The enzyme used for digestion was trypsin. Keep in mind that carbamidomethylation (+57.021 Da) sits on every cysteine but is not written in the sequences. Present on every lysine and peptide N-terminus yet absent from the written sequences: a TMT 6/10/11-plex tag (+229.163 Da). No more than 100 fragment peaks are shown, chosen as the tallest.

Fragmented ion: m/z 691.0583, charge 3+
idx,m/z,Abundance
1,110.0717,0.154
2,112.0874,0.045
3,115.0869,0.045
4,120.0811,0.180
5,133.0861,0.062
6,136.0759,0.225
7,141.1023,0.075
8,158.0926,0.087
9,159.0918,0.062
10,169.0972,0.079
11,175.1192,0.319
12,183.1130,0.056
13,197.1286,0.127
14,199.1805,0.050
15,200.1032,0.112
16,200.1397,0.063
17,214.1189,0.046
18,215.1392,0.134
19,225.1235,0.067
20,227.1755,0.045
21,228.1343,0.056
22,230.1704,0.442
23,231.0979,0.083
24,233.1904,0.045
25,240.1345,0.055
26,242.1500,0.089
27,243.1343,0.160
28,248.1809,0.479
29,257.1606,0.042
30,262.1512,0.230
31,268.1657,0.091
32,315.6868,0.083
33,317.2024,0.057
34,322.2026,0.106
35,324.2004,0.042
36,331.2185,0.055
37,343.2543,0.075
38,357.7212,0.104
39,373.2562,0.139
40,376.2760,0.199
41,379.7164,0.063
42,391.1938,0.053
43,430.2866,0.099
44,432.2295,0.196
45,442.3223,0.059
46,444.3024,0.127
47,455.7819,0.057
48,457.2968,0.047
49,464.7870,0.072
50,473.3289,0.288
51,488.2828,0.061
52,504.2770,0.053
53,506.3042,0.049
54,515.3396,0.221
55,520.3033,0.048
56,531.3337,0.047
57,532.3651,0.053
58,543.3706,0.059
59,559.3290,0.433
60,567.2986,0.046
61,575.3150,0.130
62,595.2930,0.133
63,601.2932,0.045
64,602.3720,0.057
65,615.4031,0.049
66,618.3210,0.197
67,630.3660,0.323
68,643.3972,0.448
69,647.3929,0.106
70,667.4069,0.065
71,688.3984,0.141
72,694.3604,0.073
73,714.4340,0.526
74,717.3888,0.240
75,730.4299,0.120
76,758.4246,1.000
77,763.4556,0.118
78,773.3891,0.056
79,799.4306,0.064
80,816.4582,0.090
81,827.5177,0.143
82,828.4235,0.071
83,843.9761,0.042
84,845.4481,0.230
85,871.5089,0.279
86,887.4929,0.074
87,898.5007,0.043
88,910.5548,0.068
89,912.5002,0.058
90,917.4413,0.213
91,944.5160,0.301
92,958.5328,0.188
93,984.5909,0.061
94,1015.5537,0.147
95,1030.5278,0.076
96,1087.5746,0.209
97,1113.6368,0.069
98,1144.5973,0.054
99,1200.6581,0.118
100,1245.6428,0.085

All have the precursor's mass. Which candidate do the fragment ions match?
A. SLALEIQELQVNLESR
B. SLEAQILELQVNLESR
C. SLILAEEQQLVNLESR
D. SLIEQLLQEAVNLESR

Best fit: B
The counts of b and y ions that match are 13 for A, 18 for B, 11 for C and 9 for D.

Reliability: 99%
What each peak is: 175.1192: y1, 262.1512: y2, 391.1938: y3, 504.2770: y4, 618.3210: y5, 717.3888: y6, 845.4481: y7, 958.5328: y8, 1087.5746: y9, 1200.6581: y10, 317.2024: b1, 430.2866: b2, 559.3290: b3, 630.3660: b4, 758.4246: b5, 871.5089: b6, 984.5909: b7, 1113.6368: b8, 158.0926: y1-NH3, 601.2932: y5-NH3, 828.4235: y7-NH3, 531.3337: a3, 602.3720: a4, 730.4299: a5, 112.0874: Imm-R-NH3, 230.1704: intact tag